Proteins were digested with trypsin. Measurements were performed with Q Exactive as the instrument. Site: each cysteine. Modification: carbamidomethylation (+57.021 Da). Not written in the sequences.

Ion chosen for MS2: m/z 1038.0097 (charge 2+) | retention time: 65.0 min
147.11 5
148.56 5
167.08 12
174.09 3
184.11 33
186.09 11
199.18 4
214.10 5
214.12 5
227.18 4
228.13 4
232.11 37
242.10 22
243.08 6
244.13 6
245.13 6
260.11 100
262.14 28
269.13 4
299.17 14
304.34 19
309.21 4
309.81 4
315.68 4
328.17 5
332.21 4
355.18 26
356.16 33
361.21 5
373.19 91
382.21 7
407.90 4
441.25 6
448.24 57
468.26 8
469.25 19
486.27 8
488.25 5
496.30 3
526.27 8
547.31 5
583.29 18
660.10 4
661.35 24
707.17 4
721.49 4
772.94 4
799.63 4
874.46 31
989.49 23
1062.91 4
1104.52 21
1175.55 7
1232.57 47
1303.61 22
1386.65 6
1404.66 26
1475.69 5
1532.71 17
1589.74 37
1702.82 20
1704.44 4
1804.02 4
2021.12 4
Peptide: QMLLGGATAGADDGGVNVSVDK - 99%
Chemical formula: C85H143N25O33S
Matched intensity: 84%
Cleavages seen: 18 of 21
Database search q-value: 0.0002
Measured neutral mass: 2074.005 Da
Labelled peaks:
ion	m/z
y1	147.11
int(GGA)	186.09
int(LL-CO)	199.18
int(VN)	214.12
int(LL)	227.18
int(LGG)	228.13
a2	232.11
b2-H2O	242.10
b2-NH3	243.08
y2-H2O	244.13
int(ML)	245.13
b2	260.11
y2	262.14
int(LGGA)	299.17
b3-H2O	355.18
b3-NH3	356.16
y3	361.21
b3	373.19
y4	448.24
b4-H2O	468.26
b4-NH3	469.25
b4	486.27
b5-NH3	526.27
y5	547.31
b6-NH3	583.29
y6	661.35
y9	874.46
y10	989.49
y11	1104.52
y12	1175.55
y13	1232.57
y14	1303.61
y15-H2O	1386.65
y15	1404.66
y16	1475.69
y17	1532.71
y18	1589.74
y19	1702.82